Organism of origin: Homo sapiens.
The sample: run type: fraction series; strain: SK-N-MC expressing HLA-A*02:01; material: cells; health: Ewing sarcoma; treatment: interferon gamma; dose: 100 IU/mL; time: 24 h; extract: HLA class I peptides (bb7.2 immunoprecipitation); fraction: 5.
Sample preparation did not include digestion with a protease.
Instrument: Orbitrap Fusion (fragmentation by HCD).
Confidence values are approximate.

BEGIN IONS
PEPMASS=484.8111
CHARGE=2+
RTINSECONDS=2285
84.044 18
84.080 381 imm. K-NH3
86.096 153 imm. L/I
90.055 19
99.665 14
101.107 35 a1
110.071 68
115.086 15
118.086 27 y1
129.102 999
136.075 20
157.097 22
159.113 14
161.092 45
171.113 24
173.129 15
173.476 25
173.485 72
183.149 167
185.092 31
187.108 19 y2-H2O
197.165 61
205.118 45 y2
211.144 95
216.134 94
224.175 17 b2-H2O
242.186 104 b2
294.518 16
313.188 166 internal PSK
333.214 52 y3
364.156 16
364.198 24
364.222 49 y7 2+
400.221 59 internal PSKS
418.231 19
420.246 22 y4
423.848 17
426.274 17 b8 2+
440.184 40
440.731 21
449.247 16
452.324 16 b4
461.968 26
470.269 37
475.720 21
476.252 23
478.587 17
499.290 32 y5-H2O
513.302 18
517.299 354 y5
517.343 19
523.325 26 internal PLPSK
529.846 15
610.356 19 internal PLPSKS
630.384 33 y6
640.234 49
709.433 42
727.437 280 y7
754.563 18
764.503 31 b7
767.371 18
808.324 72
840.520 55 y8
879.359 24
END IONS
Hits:
1. KLPLPSKSV (confidence 99%)
Formula: C45H81N11O12
Monoisotopic mass: 967.6066 Da
Explained intensity: 46%
Cleavages seen: 8 of 8
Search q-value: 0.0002
Species: Homo sapiens
Precursor neutral mass: 967.608 Da